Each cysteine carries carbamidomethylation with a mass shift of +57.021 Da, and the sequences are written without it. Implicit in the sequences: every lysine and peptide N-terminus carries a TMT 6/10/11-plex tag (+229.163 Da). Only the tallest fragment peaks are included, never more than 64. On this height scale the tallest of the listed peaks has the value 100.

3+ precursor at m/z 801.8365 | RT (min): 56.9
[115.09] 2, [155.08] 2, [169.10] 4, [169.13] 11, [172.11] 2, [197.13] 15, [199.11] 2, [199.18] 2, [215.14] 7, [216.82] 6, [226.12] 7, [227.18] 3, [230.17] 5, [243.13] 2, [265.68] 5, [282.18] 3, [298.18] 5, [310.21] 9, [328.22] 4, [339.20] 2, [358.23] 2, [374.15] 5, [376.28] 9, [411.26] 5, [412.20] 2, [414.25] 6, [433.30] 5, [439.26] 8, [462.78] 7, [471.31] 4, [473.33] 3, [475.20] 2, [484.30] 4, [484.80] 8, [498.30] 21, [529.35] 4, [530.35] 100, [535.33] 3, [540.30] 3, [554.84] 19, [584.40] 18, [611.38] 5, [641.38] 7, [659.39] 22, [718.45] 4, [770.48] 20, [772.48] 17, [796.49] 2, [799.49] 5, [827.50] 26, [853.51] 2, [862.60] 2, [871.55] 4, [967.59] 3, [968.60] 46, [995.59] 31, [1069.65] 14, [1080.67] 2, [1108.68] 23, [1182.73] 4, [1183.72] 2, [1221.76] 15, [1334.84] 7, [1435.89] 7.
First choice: QLLWGPALLITPVLEPGK [99%]
Precursor mass error: +7.1 ppm; Intensity explained: 82%; Bonds covered: 16 of 17; From protein: Lysosomal alpha-glucosidase (Gaa, Q6P7A9); Residues: 743-760; Precursor neutral mass: 2402.488 Da; Stretches of unproven order: P6-A7
Annotation: 155.08 (int GP) | 169.10 (int PA) | 169.13 (int PV-CO) | 197.13 (int PV) | 199.11 (int TP) | 199.18 (int LL-CO) | 215.14 (int IT) | 226.12 (int GPA) | 227.18 (int LL) | 230.17 (whole tag) | 243.13 (int LE) | 265.68 (y3++) | 282.18 (int PAL) | 298.18 (int TPV) | 310.21 (int PVL) | 328.22 (int LIT) | 339.20 (int GPAL) | 358.23 (b1+) | 376.28 (y1+) | 411.26 (int ITPV) | 412.20 (int WGPA) | 433.30 (y2+) | 439.26 (int PVLE) | 471.31 (b2+) | 484.80 (y7++) | 530.35 (y3+) | 535.33 (y8++) | 584.40 (b3+) | 641.38 (y4-H2O+) | 659.39 (y4+) | 770.48 (b4+) | 772.48 (y5+) | 827.50 (b5+) | 871.55 (y6+) | 967.59 (a7+) | 968.60 (y7+) | 995.59 (b7+) | 1069.65 (y8+) | 1080.67 (a8+) | 1108.68 (b8+) | 1182.73 (y9+) | 1221.76 (b9+) | 1334.84 (b10+) | 1435.89 (b11+)

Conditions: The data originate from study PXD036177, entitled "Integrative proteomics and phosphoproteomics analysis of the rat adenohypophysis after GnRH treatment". The specimen is from Rattus norvegicus. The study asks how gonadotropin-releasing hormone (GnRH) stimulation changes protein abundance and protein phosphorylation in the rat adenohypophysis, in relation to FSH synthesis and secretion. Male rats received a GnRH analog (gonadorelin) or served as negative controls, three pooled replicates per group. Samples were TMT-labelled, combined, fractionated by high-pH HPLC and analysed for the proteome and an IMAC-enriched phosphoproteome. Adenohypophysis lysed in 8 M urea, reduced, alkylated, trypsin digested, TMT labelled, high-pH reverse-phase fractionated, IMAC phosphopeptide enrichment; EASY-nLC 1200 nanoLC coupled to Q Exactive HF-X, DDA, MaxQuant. Experimental condition: material: adenohypophysis; multiplexed conditions: negative control and GnRH (gonadorelin) treated. Enzyme: trypsin. Spectra were acquired by HCD fragmentation.